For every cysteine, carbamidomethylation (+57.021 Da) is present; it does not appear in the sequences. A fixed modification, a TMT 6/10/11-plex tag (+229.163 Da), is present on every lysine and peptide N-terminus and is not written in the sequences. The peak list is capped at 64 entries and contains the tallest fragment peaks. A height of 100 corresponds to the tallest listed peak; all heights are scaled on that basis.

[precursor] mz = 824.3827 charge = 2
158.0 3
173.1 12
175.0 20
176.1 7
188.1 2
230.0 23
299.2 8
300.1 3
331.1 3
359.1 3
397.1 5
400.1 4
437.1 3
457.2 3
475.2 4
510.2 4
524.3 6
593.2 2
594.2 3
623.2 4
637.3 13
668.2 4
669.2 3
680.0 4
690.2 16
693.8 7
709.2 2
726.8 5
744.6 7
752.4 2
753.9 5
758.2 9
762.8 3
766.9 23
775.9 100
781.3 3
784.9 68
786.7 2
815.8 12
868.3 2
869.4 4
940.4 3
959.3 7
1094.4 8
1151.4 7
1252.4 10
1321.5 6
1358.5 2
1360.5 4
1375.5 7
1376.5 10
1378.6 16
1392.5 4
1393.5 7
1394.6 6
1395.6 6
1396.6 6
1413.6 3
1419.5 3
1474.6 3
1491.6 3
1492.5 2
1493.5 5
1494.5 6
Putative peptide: S(+79.97)TGPGASLGTGYDR (0.95)
PTMs: phosphorylation on S1; Formula: C63[13C]4H108N18[15N]O27P; Theoretical neutral mass: 1646.7504 Da; Matched intensity: 31%; Source protein: Claudin-3 (CLDN3, O15551); Location: 203-216; Precursor neutral mass: 1646.751 Da
Peak labels: {"175.0": "y1", "510.2": "y4", "668.2": "y6", "781.3": "y7", "868.3": "y8", "397.1": "b1", "709.2": "b5", "1358.5": "b12", "158.0": "y1-NH3", "593.2": "y5-H2O", "594.2": "y5-NH3", "400.1": "b2-H3PO4", "457.2": "b3-H3PO4", "1375.5": "b13-H3PO4", "752.4": "a6", "775.9": "precursor-H3PO4++"}

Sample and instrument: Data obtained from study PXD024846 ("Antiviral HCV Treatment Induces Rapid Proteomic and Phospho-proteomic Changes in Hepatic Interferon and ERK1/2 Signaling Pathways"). organism=Homo sapiens. Experimental condition: material: liver biopsy; clinical group: chronic hepatitis C virus infection; treatment: before and after direct-acting antiviral therapy mixed in TMT plex. The mass spectrometer was Orbitrap Fusion. MS2 resolution: low (0.5 m/z tolerance).